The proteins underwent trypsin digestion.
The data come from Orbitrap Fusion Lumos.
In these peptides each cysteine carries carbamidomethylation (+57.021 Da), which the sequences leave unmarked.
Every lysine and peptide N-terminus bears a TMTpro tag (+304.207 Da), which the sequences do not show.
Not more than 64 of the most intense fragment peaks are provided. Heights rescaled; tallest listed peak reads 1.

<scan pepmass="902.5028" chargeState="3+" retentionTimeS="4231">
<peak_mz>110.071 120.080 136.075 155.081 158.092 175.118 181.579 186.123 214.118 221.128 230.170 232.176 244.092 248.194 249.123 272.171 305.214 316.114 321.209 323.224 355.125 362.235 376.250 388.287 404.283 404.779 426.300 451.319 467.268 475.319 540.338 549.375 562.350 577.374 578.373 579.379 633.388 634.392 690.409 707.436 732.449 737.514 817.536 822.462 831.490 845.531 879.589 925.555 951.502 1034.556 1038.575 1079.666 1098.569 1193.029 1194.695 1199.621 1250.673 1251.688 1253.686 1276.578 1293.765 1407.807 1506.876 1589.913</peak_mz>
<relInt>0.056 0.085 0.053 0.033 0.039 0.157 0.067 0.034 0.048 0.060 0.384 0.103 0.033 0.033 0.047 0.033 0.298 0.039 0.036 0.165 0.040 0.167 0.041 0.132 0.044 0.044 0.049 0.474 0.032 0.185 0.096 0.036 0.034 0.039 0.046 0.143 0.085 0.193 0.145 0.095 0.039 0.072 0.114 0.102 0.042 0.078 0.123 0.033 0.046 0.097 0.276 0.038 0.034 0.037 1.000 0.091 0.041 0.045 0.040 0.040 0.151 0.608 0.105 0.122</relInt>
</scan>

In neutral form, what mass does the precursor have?
2704.487 Da, found by subtracting 1.00728 from the m/z and multiplying the difference by 3.

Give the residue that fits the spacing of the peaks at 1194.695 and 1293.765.
gap=99.070; residue=valine (V); residue mass=99.068

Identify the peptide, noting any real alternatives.
KAAAEDVNVTFEDQQK
P(correct): 99%

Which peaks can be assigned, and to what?
120.080: F immonium; 186.123: internal VN-CO; 214.118: internal VN; 221.128: internal TF-CO; 244.092: internal DQ; 249.123: internal TF; 305.214: whole tag; 316.114: internal AED; 404.779: b2++; 451.319: y1+; 540.338: b5++; 562.350: y2-NH3+; 579.379: y2+; 690.409: y3-NH3+; 707.436: y3+; 737.514: b1+; 822.462: y4+; 879.589: b3+; 951.502: y5+; 1079.666: b5+; 1098.569: y6+; 1194.695: b6+; 1199.621: y7+; 1293.765: b7+; 1407.807: b8+; 1506.876: b9+; 1589.913: b10-H2O+

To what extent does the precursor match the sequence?
Error +0.5 ppm vs. calculated m/z 902.5024.